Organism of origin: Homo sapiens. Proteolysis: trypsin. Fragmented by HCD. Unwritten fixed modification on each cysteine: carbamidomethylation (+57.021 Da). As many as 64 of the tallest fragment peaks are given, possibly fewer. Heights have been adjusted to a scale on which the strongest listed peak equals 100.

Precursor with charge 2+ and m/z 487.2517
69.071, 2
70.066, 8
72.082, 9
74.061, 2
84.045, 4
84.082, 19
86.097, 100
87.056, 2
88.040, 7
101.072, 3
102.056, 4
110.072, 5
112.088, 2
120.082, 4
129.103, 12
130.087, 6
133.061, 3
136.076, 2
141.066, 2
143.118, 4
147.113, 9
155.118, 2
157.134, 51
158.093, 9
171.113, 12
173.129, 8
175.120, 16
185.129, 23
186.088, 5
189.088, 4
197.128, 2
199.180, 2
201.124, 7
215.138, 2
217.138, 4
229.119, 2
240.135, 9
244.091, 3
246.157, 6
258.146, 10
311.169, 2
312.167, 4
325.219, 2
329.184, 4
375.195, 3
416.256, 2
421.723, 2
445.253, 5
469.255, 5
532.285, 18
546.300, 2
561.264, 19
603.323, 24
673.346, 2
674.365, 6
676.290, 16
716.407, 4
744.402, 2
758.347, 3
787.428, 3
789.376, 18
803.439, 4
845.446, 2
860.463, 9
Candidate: AILDGEEAR, near certain, 99%
Monoisotopic mass: 972.4876 Da
Explained intensity: 52%
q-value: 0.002
Taxon: Homo sapiens
Neutral mass: 972.489 Da
Explained peaks:
69.071, 2 "none"
70.066, 8 "none"
72.082, 9 "none"
74.061, 2 "none"
84.045, 4 "immonium E-H2O"
84.082, 19 "none"
86.097, 100 "immonium L/I"
87.056, 2 "none"
88.040, 7 "immonium D"
101.072, 3 "none"
102.056, 4 "immonium E"
110.072, 5 "none"
112.088, 2 "immonium R-NH3"
120.082, 4 "none"
129.103, 12 "none"
130.087, 6 "none"
133.061, 3 "none"
136.076, 2 "none"
141.066, 2 "none"
143.118, 4 "none"
147.113, 9 "none"
155.118, 2 "none"
157.134, 51 "a2"
158.093, 9 "y1-NH3"
171.113, 12 "none"
173.129, 8 "none"
175.120, 16 "y1"
185.129, 23 "b2"
186.088, 5 "none"
189.088, 4 "none"
197.128, 2 "none"
199.180, 2 "none"
201.124, 7 "internal LD-CO"
215.138, 2 "none"
217.138, 4 "none"
229.119, 2 "internal LD"
240.135, 9 "none"
244.091, 3 "none"
246.157, 6 "y2"
258.146, 10 "none"
311.169, 2 "none"
312.167, 4 "none"
325.219, 2 "none"
329.184, 4 "none"
375.195, 3 "y3"
416.256, 2 "none"
421.723, 2 "none"
445.253, 5 "none"
469.255, 5 "none"
532.285, 18 "none"
546.300, 2 "none"
561.264, 19 "y5"
603.323, 24 "none"
673.346, 2 "none"
674.365, 6 "none"
676.290, 16 "y6"
716.407, 4 "none"
744.402, 2 "none"
758.347, 3 "none"
787.428, 3 "none"
789.376, 18 "y7"
803.439, 4 "none"
845.446, 2 "none"
860.463, 9 "none"